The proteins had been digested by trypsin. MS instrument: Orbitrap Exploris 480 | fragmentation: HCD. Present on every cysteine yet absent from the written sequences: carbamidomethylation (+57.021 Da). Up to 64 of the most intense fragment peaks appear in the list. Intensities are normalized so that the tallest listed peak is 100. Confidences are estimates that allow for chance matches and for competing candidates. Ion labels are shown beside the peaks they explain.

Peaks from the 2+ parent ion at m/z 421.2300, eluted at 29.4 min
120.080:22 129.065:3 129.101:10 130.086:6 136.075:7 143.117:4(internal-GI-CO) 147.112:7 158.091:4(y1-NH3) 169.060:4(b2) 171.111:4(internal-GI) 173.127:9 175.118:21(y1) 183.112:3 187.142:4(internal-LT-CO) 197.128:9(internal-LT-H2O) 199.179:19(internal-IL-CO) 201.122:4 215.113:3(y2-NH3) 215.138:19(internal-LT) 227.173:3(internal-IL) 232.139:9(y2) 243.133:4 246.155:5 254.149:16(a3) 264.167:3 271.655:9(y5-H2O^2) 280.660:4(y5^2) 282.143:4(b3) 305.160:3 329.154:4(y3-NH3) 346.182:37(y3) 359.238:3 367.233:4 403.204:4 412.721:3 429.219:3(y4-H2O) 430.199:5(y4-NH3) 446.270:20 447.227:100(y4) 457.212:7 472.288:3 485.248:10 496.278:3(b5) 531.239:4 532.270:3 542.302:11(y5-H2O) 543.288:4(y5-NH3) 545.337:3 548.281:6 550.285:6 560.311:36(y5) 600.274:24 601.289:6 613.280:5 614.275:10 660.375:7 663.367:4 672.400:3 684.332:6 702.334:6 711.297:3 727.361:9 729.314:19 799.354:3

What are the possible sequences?
* [Gln->pyro-Glu]-QGILTNGR: 0.99

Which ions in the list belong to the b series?
b2, b3 and b5.

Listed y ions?
y1, y2, y3, y4 and y5.